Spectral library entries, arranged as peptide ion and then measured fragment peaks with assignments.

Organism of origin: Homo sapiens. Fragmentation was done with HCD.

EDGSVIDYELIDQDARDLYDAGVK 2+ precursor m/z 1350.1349
2326.024, 45% <b20+>
2308.012, 11% <b20-H2O+>
2212.036, 36% <y19+>
2099.980, 38%
2099.007, 40% <y18+>
2081.944, 11% <y18-NH3+>
1983.956, 27% <y17+>
1820.891, 25% <y16+>
1692.895, 19%
1691.860, 41% <y15+>
1610.714, 10%
1578.760, 49% <y14+>
1465.675, 50% <y13+>
1447.672, 33% <y13-H2O+>
1341.126, 30% <prec-H2O++>
1333.635, 22% <y12-NH3+>
1228.110, 40% <y22++>
1107.579, 57% <y10+>
1092.459, 11%
1008.416, 12% <b9+>
992.482, 52% <y17++>
977.432, 10%
583.267, 12% <b6-H2O+>
521.225, 21% <internal-IDYE>
489.267, 12% <y5+>
488.196, 26% <b5+>
470.188, 57% <b5-H2O+>
460.205, 10% <a5+>
452.178, 28%
442.191, 21%
424.180, 10%
389.129, 26% <b4+>
374.239, 100% <y4+>
371.118, 45% <b4-H2O+>
359.155, 10% <internal-DGSV>
353.108, 32%
303.201, 30% <y3+>
246.181, 12% <y2+>
226.214, 9%
226.118, 11%
ID confidence: confident

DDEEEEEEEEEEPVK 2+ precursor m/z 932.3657
1504.628, 11% <y12+>
1443.130, 7%
1376.584, 40% <y11+ 13C>
1375.583, 38% <y11+>
1246.532, 66% <y10+>
1228.530, 22% <y10-H2O+>
1117.492, 61% <y9+>
988.456, 46% <y8+>
859.405, 28% <y7+>
841.394, 8% <y7-H2O+>
739.247, 8%
730.369, 13% <y6+>
618.193, 13% <b5+>
601.320, 20% <y5+>
600.182, 11% <b5-H2O+>
517.172, 8%
499.173, 8%
496.990, 8%
489.150, 30% <b4+>
481.158, 9%
472.280, 27% <y4+>
471.137, 22% <b4-H2O+>
454.267, 12% <y4-H2O+>
453.125, 9%
405.533, 7%
388.135, 37% <internal-EEE>
374.118, 9% <internal-DEE>
370.127, 31% <internal-EEE-H2O>
360.104, 60% <b3+>
352.113, 11%
343.235, 100% <y3+>
294.952, 10%
259.093, 67% <internal-EE>
241.083, 46% <internal-EE-H2O>
231.062, 57% <b2+>
203.067, 11% <a2+>
185.056, 10%
169.134, 8%
147.113, 22% <y1+>
112.051, 8%
ID confidence: confident